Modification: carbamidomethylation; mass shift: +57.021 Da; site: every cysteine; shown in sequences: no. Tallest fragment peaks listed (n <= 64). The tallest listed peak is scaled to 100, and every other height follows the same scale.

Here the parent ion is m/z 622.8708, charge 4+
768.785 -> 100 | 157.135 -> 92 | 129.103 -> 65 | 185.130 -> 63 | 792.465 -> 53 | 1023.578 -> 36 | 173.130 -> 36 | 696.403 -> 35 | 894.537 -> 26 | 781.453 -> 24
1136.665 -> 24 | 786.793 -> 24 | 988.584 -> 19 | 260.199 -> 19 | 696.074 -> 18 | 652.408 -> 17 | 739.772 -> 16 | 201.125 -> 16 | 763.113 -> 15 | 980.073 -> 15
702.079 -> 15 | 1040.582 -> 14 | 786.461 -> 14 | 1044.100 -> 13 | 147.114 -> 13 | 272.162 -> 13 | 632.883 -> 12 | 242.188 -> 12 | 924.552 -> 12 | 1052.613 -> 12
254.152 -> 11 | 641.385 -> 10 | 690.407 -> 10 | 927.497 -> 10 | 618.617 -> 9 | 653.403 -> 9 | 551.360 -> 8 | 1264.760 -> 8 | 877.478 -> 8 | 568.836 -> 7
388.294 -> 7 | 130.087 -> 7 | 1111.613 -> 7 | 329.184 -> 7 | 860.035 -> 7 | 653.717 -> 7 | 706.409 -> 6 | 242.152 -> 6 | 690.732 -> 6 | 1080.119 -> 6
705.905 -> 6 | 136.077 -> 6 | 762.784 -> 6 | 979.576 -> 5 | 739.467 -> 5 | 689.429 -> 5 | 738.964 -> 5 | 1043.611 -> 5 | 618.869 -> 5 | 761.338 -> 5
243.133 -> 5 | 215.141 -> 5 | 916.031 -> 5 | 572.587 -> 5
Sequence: LASLQQENKVLKIELETYKLK (near certain, 99%)
Mods: none
Monoisotopic mass: 2487.4312 Da
Mass error: +9.2 ppm
Cleavages seen: 19 of 20
Source protein: Coiled-coil domain-containing protein 6 (CCDC6, Q16204)
Position in protein: 63-83
Protein's organism: Homo sapiens
Precursor neutral mass: 2487.454 Da
Order not shown by the fragments: N8-K9
Identified fragments:
768.785 -> 100 [y19^3] | 157.135 -> 92 [a2] | 129.103 -> 65 [y1-H2O] | 185.130 -> 63 [b2] | 792.465 -> 53 [y20^3] | 1023.578 -> 36 [y8] | 173.130 -> 36 [internal SL-CO] | 696.403 -> 35 [unknown] | 894.537 -> 26 [y7] | 781.453 -> 24 [y6]
1136.665 -> 24 [y9] | 786.793 -> 24 [unknown] | 988.584 -> 19 [y16^2] | 260.199 -> 19 [y2] | 696.074 -> 18 [unknown] | 652.408 -> 17 [y5] | 739.772 -> 16 [y18^3] | 201.125 -> 16 [internal SL] | 763.113 -> 15 [unknown] | 980.073 -> 15 [y16-NH3^2]
702.079 -> 15 [y17^3] | 1040.582 -> 14 [unknown] | 786.461 -> 14 [unknown] | 1044.100 -> 13 [y17-NH3^2] | 147.114 -> 13 [y1] | 272.162 -> 13 [b3] | 632.883 -> 12 [y10^2] | 242.188 -> 12 [y2-H2O] | 924.552 -> 12 [y15^2] | 1052.613 -> 12 [y17^2]
254.152 -> 11 [b3-H2O] | 641.385 -> 10 [unknown] | 690.407 -> 10 [unknown] | 927.497 -> 10 [unknown] | 618.617 -> 9 [precursor-NH3^4] | 653.403 -> 9 [unknown] | 551.360 -> 8 [y4] | 1264.760 -> 8 [y10] | 877.478 -> 8 [unknown] | 568.836 -> 7 [y9^2]
388.294 -> 7 [y3] | 130.087 -> 7 [y1-NH3] | 1111.613 -> 7 [b10] | 329.184 -> 7 [internal SLQ] | 860.035 -> 7 [y14^2] | 653.717 -> 7 [unknown] | 706.409 -> 6 [unknown] | 242.152 -> 6 [internal LQ] | 690.732 -> 6 [unknown] | 1080.119 -> 6 [unknown]
705.905 -> 6 [unknown] | 136.077 -> 6 [Imm-Y] | 762.784 -> 6 [unknown] | 979.576 -> 5 [y16-H2O^2] | 739.467 -> 5 [y12^2+i] | 689.429 -> 5 [y11^2] | 738.964 -> 5 [y12^2] | 1043.611 -> 5 [y17-H2O^2] | 618.869 -> 5 [precursor-NH3^4+i] | 761.338 -> 5 [unknown]
243.133 -> 5 [unknown] | 215.141 -> 5 [unknown] | 916.031 -> 5 [unknown] | 572.587 -> 5 [unknown]

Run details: The sample derives from Homo sapiens. Protease: trypsin. Fragmentation by HCD.